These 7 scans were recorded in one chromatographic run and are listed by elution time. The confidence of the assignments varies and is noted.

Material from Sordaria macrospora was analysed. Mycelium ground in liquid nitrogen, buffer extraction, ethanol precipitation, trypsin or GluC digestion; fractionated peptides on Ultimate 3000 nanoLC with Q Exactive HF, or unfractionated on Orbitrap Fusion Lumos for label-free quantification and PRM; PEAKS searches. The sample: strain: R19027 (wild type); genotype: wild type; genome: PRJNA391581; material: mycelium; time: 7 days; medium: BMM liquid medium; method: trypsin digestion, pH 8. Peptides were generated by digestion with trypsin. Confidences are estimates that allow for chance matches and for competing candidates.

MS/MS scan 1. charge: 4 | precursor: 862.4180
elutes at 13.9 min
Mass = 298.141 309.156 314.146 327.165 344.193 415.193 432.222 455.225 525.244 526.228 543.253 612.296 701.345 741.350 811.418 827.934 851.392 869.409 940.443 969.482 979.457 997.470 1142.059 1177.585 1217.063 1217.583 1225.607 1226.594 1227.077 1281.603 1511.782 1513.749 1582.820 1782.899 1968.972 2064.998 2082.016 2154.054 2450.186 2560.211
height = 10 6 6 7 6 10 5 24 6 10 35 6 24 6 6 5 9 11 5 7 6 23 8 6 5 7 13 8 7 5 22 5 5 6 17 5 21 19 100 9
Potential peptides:
1. TQGQQPTQQPAEANGEQAAPKAEEQKPEEQKA: 90%
Fragment annotation: 298.141 -> internal PAE, 309.156 -> internal QPT-H2O, 314.146 -> internal QGQ, 327.165 -> internal QPT, 415.193 -> b(4), 455.225 -> internal QQPT, 525.244 -> b(5)-H2O, 526.228 -> b(5)-NH3, 543.253 -> b(5), 612.296 -> internal PEEQK, 701.345 -> y(6), 741.350 -> b(7), 811.418 -> y(7)-H2O, 851.392 -> b(8)-H2O, 869.409 -> b(8), 969.482 -> a(9), 979.457 -> b(9)-H2O, 997.470 -> b(9), 1217.063 -> y(23)-NH3++, 1225.607 -> y(23)++, 1511.782 -> y(13), 1582.820 -> y(14), 2064.998 -> y(19)-NH3, 2082.016 -> y(19), 2450.186 -> y(23), 2560.211 -> y(24)-H2O

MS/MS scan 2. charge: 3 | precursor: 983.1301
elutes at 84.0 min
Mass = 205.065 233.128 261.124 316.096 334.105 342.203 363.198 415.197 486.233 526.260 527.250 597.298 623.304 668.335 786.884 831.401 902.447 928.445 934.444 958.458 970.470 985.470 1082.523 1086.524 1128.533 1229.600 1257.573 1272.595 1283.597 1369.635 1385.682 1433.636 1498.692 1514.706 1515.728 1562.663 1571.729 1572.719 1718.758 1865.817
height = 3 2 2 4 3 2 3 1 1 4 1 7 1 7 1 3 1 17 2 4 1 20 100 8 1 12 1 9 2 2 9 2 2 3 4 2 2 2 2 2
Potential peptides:
1. SGLGTEYLHQWIEGM[Oxidation]FPGPYAAYSTR: 99%
Fragment annotation: 205.065 -> internal GM[Oxidation], 233.128 -> internal PY-CO, 261.124 -> internal PY, 316.096 -> internal EGM[Oxidation]-H2O, 334.105 -> internal EGM[Oxidation], 363.198 -> y(3), 415.197 -> internal PGPY, 486.233 -> internal WIEG, 526.260 -> y(4), 527.250 -> b(6)-H2O, 597.298 -> y(5), 668.335 -> y(6), 831.401 -> y(7), 928.445 -> y(8), 958.458 -> b(9), 985.470 -> y(9), 1082.523 -> y(10), 1086.524 -> b(10), 1229.600 -> y(11), 1257.573 -> y(21)-H2O++, 1272.595 -> b(11), 1385.682 -> b(12), 1433.636 -> y(13), 1498.692 -> y(14)-CH4SO, 1514.706 -> b(13), 1571.729 -> b(14), 1572.719 -> b(14) isotope, 1718.758 -> b(15), 1865.817 -> b(16)

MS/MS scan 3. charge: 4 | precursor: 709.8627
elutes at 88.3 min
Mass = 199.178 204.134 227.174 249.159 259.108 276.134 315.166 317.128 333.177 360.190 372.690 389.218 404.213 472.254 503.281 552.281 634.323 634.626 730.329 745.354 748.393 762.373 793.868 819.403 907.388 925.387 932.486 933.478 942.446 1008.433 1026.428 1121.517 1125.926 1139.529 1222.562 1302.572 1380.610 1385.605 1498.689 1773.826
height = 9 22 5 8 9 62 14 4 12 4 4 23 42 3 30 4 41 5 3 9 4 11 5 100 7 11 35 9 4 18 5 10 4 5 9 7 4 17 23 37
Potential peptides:
1. FQLYTLTSDQHQDLTILGQMVAEGK: 90%
Fragment annotation: 199.178 -> internal IL-CO, 204.134 -> y(2), 227.174 -> internal IL, 259.108 -> b(2)-NH3, 276.134 -> b(2), 315.166 -> y(3)-H2O, 317.128 -> internal GQM, 333.177 -> y(3), 372.690 -> y(7)-H2O++, 389.218 -> b(3), 404.213 -> y(4), 503.281 -> y(5), 552.281 -> b(4), 634.323 -> y(6), 745.354 -> y(7)-NH3, 762.373 -> y(7), 819.403 -> y(8), 932.486 -> y(9)

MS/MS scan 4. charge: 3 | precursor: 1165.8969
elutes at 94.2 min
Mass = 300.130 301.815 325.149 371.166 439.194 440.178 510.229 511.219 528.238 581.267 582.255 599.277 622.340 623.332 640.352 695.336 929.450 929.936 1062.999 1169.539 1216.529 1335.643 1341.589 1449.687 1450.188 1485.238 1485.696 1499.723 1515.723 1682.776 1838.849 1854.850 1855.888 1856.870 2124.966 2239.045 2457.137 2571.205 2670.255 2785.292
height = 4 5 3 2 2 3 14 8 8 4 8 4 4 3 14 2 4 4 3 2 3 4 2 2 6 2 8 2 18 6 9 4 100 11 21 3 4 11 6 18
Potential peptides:
1. EVNNAALDVNFALPGDPGWPLNQMYEPPRDR: 60%
Fragment annotation: 300.130 -> internal NNA, 325.149 -> b(3)-H2O, 371.166 -> internal NNAA, 439.194 -> b(4)-H2O, 440.178 -> b(4)-NH3, 510.229 -> b(5)-H2O, 511.219 -> b(5)-NH3, 528.238 -> b(5), 581.267 -> b(6)-H2O, 582.255 -> b(6)-NH3, 599.277 -> b(6), 622.340 -> y(5)-H2O, 640.352 -> y(5), 695.336 -> b(7)-NH3, 1062.999 -> y(18)++, 1515.723 -> y(12), 1838.849 -> y(15)-NH3, 1855.888 -> y(15)

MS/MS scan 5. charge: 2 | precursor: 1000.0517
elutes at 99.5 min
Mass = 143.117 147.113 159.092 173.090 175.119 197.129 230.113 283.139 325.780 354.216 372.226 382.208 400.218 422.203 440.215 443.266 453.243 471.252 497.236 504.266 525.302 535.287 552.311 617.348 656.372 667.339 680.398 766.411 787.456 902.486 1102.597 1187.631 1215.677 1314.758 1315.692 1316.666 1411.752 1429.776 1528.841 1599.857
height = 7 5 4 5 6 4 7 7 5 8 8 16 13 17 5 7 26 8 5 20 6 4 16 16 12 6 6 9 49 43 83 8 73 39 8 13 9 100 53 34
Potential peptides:
1. GLAGTAVDVLTVDGLLEEVK: 99%
Fragment annotation: 143.117 -> a(2), 147.113 -> y(1), 173.090 -> internal TA, 230.113 -> internal AGT, 372.226 -> a(5), 382.208 -> b(5)-H2O, 400.218 -> b(5), 453.243 -> b(6)-H2O, 471.252 -> b(6), 504.266 -> y(4), 552.311 -> b(7)-H2O, 617.348 -> y(5), 667.339 -> b(8)-H2O, 766.411 -> b(9)-H2O, 787.456 -> y(7), 902.486 -> y(8), 1102.597 -> y(10), 1215.677 -> y(11), 1314.758 -> y(12), 1411.752 -> y(13)-H2O, 1429.776 -> y(13), 1528.841 -> y(14)

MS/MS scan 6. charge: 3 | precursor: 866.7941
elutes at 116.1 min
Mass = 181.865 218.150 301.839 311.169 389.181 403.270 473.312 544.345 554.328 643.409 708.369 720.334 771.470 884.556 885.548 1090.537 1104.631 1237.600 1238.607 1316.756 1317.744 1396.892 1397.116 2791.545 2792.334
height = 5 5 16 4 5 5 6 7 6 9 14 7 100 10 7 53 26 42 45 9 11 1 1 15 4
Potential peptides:
1. ALADTVHPDAVFWAGYLGAVAAALAK: 90%
Fragment annotation: 218.150 -> y(2), 473.312 -> y(5), 544.345 -> y(6), 643.409 -> y(7), 708.369 -> b(7), 771.470 -> y(9), 884.556 -> y(10), 1090.537 -> b(11), 1104.631 -> y(12), 1237.600 -> b(12), 1238.607 -> b(12) isotope

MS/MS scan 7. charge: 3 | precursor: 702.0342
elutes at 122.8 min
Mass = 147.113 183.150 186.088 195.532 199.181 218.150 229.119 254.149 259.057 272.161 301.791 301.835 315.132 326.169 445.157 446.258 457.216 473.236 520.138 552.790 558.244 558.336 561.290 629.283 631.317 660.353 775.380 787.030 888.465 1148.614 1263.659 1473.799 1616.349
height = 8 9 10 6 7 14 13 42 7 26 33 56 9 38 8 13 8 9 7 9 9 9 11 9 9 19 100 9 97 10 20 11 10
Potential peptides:
1. GTLVEMPLDFLIDVDDLAK: 99%
Fragment annotation: 147.113 -> y(1), 218.150 -> y(2), 229.119 -> internal VE, 254.149 -> b(3)-H2O, 272.161 -> b(3), 326.169 -> internal PLD, 445.157 -> internal DVDD, 446.258 -> y(4), 457.216 -> internal VEMP, 561.290 -> y(5), 631.317 -> b(6), 660.353 -> y(6), 775.380 -> y(7), 888.465 -> y(8), 1148.614 -> y(10), 1263.659 -> y(11), 1473.799 -> y(13)